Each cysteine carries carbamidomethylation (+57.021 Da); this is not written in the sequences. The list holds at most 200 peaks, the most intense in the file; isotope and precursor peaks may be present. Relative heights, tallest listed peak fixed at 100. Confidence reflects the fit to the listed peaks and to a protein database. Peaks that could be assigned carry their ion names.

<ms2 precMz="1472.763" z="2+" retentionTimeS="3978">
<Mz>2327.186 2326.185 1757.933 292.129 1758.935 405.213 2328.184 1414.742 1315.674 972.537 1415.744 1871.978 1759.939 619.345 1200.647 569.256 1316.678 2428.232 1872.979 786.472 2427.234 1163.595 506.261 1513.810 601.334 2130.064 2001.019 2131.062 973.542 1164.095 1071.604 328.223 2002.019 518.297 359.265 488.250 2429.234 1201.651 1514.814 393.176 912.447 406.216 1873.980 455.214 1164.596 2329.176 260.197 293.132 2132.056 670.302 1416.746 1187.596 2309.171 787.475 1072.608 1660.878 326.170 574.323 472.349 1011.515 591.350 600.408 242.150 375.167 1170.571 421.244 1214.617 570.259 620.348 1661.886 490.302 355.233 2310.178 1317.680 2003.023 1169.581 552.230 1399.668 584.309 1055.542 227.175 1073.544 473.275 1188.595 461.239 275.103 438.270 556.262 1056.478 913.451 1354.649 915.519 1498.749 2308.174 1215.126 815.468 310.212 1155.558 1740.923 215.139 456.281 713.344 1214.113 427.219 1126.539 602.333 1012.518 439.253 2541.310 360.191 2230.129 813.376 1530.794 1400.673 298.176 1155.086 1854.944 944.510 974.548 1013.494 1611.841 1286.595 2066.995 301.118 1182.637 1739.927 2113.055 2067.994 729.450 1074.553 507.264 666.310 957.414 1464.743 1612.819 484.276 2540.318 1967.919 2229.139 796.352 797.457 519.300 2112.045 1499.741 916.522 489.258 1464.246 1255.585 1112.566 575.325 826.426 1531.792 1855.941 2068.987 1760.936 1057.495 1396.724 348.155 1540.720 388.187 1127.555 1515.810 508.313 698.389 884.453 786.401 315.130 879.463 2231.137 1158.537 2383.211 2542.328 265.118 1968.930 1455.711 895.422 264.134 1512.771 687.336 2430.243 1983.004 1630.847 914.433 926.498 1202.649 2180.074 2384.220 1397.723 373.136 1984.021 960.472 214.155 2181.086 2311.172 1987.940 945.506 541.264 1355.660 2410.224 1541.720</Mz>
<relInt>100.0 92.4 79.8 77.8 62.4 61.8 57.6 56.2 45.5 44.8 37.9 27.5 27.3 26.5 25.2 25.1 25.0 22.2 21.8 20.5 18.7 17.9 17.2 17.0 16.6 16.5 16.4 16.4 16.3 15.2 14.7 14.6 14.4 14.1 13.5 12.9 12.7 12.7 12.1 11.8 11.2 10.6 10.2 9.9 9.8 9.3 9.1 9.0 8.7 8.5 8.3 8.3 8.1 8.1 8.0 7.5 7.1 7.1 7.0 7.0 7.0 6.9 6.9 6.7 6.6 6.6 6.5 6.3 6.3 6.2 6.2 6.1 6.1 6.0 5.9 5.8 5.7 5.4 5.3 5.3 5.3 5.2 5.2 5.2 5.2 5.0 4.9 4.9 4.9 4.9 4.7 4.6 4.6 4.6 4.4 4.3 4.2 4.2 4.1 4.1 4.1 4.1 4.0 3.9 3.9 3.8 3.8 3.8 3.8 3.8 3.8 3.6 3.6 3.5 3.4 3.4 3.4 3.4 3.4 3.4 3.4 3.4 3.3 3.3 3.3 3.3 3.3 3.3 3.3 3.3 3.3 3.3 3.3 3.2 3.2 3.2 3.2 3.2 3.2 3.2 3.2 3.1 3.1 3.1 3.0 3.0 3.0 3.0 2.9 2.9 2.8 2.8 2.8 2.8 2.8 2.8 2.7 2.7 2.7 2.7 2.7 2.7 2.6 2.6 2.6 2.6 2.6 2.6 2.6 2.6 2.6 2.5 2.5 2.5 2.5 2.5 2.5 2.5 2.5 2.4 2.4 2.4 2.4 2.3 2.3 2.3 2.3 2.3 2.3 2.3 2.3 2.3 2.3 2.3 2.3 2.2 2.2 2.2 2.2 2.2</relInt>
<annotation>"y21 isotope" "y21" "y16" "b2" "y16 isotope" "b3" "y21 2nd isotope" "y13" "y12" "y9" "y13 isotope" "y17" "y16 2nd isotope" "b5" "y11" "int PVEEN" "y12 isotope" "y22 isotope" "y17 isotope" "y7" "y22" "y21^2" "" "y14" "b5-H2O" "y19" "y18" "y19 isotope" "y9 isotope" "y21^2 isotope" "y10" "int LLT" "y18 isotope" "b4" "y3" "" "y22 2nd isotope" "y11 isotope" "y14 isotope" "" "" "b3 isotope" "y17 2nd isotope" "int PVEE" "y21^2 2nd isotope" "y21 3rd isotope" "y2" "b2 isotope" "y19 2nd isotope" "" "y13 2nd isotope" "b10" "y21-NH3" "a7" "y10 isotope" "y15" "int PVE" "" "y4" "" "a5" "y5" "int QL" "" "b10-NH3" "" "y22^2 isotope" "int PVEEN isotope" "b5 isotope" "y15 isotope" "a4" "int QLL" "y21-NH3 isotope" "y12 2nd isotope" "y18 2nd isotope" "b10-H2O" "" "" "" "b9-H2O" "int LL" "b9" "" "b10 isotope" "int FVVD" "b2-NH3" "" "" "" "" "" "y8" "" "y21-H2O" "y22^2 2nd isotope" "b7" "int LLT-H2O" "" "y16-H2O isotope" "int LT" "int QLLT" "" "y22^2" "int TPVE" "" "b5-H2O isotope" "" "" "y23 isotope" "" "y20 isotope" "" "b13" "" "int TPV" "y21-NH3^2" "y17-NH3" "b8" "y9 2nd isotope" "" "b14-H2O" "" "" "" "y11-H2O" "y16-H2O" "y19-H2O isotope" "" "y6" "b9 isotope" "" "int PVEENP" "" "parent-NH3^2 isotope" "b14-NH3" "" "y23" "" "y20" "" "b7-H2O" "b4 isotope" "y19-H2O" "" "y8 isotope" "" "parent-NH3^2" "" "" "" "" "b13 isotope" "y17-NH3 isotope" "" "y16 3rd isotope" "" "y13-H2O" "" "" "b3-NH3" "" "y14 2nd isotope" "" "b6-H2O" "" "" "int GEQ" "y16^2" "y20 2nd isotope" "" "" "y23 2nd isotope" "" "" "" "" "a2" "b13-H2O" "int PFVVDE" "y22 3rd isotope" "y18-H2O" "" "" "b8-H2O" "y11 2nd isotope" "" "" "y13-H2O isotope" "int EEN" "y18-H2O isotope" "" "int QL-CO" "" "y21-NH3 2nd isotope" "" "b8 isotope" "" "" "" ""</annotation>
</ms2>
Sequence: YQLLTPVEENPFVVDEVGEGEQIVLK (confidence 99%)
Formula: C134H210N30O44 | Calculated mass: 2943.5117 Da | Explained intensity: 85% | Bonds covered: 23 of 25 | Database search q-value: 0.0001 | Neutral mass: 2943.511 Da

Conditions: The specimen is from Synechocystis sp. PCC 6803 substr. GT-I. Cleaved with trypsin. Acquisition: HCD on Q Exactive HF.